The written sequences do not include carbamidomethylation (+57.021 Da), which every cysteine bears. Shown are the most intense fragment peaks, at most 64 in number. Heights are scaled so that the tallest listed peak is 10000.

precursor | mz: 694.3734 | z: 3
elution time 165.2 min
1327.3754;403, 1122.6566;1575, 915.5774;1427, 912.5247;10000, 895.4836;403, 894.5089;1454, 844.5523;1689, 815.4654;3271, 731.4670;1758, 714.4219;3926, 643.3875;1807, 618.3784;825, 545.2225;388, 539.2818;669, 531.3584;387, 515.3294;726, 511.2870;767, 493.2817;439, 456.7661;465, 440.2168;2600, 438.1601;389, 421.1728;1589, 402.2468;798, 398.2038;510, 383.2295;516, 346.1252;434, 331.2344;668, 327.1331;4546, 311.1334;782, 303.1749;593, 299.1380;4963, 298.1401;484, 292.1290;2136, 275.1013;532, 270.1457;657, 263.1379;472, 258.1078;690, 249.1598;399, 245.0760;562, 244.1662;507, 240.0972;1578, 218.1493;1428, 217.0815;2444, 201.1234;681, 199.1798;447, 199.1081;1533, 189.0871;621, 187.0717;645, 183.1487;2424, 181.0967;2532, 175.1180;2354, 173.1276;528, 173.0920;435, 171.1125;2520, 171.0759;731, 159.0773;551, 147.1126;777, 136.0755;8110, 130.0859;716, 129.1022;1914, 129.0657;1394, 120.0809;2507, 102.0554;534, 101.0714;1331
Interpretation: YYLVYQEPIPTAQLVQR
Posterior probability: 0.99
Mods: none
Bonds covered: 12 of 16
Protein: Proteasome subunit alpha type-2 (PSMA2, P25787)
Protein positions: 97-113
Protein's organism: Homo sapiens
Residues the ladder does not order: Y5-E7, P8-I9
Explained peaks: 912.5247 y8, 136.0755 imm Y, 299.1380 a2, 327.1331 b2, 714.4219 y6, 815.4654 y7, 440.2168 b3, 181.0967 int PT-H2O, 171.1125 int PT-CO, 175.1180 y1, 292.1290 int YQ, 643.3875 y5, 421.1728 int YQE, 240.0972 int QE-H2O, 1122.6566 y10, 199.1081 int PT, 894.5089 y8-H2O, 101.0714 imm Q, 402.2468 y3, 511.2870 a4, 515.3294 y4, 258.1078 int QE, 539.2818 b4, 270.1457 int PTA, 303.1749 y2, 102.0554 imm E, 383.2295 int IPTA, 398.2038 int PTAQ, 263.1379 int VY, 456.7661 y8(2+), 173.0920 int TA, 895.4836 y8-NH3

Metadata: Species: Homo sapiens. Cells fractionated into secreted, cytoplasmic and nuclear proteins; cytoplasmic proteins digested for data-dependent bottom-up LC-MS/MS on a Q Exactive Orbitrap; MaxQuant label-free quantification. Conditions of this sample: strain: HUVEC (primary human umbilical vein endothelial cells); material: endothelial cells; extract: cytoplasmic protein fraction; treatment: untreated control; method: Q Exactive, data-dependent acquisition, label-free. Fragmentation was carried out by HCD.